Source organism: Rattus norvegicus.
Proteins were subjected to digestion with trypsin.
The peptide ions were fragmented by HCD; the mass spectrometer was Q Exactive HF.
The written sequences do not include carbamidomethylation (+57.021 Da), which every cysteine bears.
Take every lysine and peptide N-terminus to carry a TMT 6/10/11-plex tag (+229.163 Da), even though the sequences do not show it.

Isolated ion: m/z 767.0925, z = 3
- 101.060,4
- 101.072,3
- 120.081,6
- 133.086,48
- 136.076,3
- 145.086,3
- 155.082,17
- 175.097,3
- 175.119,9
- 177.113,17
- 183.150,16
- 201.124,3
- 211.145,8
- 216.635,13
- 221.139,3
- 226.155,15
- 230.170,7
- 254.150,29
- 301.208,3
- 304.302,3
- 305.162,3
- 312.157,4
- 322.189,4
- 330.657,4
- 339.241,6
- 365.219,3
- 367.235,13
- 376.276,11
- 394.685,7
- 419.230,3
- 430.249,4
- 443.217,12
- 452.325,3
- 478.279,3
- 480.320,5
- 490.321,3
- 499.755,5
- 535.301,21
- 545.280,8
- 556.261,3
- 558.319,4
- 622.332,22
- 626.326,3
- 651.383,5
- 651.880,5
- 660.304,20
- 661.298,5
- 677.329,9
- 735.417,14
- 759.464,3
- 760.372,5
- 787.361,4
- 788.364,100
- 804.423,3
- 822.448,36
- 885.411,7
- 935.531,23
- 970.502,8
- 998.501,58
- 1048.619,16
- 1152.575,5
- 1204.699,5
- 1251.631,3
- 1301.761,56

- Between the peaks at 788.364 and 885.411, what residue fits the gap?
  The two peaks differ by 97.047; this matches proline (P), residue mass 97.053.

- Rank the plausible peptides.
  {"AEDDQPLPGVLLSLSGGVFR": "99%"}

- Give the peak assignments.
  788.364 [b5], 998.501 [b7], 1301.761 [y13], 822.448 [y8], 254.150 [internal-PGV], 935.531 [y9], 622.332 [y6], 535.301 [y5], 660.304 [b4], 155.082 [internal-PG], 1048.619 [y10], 183.150 [internal-PL-CO], 735.417 [y7], 367.235 [internal-LPGV], 175.119 [y1], 970.502 [a7], 545.280 [b3], 211.145 [internal-PL], 230.170 [whole tag], 885.411 [b6], 120.081 [immonium F], 760.372 [a5], 651.880 [y13(2+) 13C], 1204.699 [y12], 651.383 [y13(2+)], 480.320 [internal-PGVLL], 1152.575 [b9], 430.249 [b2], 322.189 [y2], 305.162 [y2-NH3], 101.072 [immonium Q], 478.279 [y4], 301.208 [b1], 1251.631 [b10], 365.219 [internal-PLPG], 201.124 [internal-LS]

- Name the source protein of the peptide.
  Nodal modulator 1 (Nomo1, D3ZSA9), residues 876 to 895.